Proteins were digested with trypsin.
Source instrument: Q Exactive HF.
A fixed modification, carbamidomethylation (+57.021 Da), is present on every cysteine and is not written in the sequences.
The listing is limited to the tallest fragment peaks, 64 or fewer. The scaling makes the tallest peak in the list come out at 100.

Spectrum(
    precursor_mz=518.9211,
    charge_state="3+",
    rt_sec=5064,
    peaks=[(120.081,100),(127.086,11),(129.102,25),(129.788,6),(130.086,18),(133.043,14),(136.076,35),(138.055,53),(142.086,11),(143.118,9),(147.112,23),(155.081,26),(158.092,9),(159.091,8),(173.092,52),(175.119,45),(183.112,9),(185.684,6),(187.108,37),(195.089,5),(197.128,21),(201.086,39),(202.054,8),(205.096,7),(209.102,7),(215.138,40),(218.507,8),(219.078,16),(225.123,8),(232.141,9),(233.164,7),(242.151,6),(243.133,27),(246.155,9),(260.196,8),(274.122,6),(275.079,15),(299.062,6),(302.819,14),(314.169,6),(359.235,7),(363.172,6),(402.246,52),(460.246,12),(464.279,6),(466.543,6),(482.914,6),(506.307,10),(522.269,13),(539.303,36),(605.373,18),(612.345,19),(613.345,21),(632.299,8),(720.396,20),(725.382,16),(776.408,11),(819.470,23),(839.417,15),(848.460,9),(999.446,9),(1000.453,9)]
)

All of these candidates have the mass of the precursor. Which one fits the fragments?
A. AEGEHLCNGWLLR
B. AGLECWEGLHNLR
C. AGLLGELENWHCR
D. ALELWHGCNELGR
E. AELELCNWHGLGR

It is E, AELELCNWHGLGR. Matched b and y ions stand at 2 for A, 4 for B, 2 for C, 4 for D and 9 for E.

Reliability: 0.99
Fragment assignments:
- y(1), 175.119
- y(2), 232.141
- y(4), 402.246
- y(5), 539.303
- y(6), 725.382
- y(7), 839.417
- y(8), 999.446
- b(2), 201.086
- b(3), 314.169
- y(1)-NH3, 158.092
- y(5)-NH3, 522.269
- a(2), 173.092
- C(cam) immonium, 133.043
- W immonium, 159.091
- y(8) M+1, 1000.453